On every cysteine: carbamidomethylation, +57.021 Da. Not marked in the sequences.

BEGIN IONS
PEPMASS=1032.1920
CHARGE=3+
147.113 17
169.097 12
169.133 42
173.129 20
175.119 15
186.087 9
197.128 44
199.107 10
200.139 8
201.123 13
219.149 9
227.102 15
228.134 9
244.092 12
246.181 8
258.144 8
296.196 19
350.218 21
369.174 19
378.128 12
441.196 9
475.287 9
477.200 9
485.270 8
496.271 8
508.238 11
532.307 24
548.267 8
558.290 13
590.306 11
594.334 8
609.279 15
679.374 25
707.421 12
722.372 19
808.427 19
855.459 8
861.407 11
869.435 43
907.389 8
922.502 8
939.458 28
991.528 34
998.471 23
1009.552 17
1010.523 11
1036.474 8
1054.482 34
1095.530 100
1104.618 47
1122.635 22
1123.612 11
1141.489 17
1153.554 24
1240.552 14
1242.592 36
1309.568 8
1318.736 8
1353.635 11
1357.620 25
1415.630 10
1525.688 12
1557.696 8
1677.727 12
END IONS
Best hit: VIHPFLSQSLPVVFDDFVDMEFGTGAVK, 0.99
Matched intensity: 45%
Backbone bonds with an ion: 18 of 27
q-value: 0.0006
Residues whose order the peaks leave open: V1-H3, P4-F5, S7-Q8, P11-V12, F14-D15, D16-F17, T24-A26
Ions assigned: y_1 (147.11) | internal-GAV (228.13) | y_2 (246.18) | y_6-NH3++ (258.14) | internal-PVV (296.20) | b_3 (350.22) | internal-FDD (378.13) | y_5 (475.29) | internal-VFDD (477.20) | b_9-H2O++ (496.27) | y_6 (532.31) | internal-PVVFD (558.29) | b_5 (594.33) | y_7 (679.37) | b_6 (707.42) | y_8 (808.43) | b_8 (922.50) | y_9 (939.46) | b_9-H2O (991.53) | b_9 (1009.55) | y_10-H2O (1036.47) | y_10 (1054.48) | b_10-H2O (1104.62) | b_10 (1122.64) | y_11 (1153.55) | y_23-NH3++ (1242.59) | b_12 (1318.74) | y_13 (1415.63) | y_15 (1677.73)

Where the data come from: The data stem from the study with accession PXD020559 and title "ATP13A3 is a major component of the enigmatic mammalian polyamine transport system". Sample from Cricetulus griseus. Conditions of this sample: strain: CHO cells; material: cells; extract: membrane fraction. Cleavage enzyme: trypsin. Instrument | Q Exactive HF. Fragment peaks have been charge-reduced to 1+ wherever their charge could be determined.